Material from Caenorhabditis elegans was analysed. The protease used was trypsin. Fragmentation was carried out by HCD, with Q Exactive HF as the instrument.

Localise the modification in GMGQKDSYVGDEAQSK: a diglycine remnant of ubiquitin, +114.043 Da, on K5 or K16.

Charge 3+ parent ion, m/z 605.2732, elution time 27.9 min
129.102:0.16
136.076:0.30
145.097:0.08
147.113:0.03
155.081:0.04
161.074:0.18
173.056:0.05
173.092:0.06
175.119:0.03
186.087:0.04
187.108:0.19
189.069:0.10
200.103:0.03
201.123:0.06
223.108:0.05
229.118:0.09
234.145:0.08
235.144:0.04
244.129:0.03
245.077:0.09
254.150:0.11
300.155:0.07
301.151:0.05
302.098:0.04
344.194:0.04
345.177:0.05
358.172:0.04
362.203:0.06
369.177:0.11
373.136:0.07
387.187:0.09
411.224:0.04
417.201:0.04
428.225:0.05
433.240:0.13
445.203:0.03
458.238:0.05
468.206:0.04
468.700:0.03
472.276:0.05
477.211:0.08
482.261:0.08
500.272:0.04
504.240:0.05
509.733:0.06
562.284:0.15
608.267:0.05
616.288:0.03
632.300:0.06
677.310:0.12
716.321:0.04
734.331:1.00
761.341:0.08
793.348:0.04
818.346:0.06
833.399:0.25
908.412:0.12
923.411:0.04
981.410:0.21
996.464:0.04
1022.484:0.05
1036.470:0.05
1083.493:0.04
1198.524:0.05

Evidence: y(7) at 734.331, y(8) at 833.399 and b(8) at 981.410. Fits K5. Does not fit K16. With the modification at K5, the peptide reads GMGQK[GG]DSYVGDEAQSK.

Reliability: 0.99
Explained peaks: 147.113 [y(1)], 234.145 [y(2)], 362.203 [y(3)], 433.240 [y(4)], 562.284 [y(5)], 677.310 [y(6)], 734.331 [y(7)], 833.399 [y(8)], 417.201 [y(8)^2], 996.464 [y(9)], 1083.493 [y(10)], 1198.524 [y(11)], 189.069 [b(2)], 616.288 [b(5)], 818.346 [b(7)], 981.410 [b(8)], 129.102 [y(1)-H2O], 344.194 [y(3)-H2O], 345.177 [y(3)-NH3], 173.092 [y(3)-NH3^2], 716.321 [y(7)-H2O], 161.074 [a(2)], 173.056 [GD internal], 186.087 [GQ internal], 200.103 [AQ internal], 245.077 [DE internal], 302.098 [GDE internal], 358.172 [K[GG]D internal], 373.136 [GDEA internal], 428.225 [GQK[GG] internal], 445.203 [K[GG]DS internal], 608.267 [K[GG]DSY internal], 136.076 [Y immonium]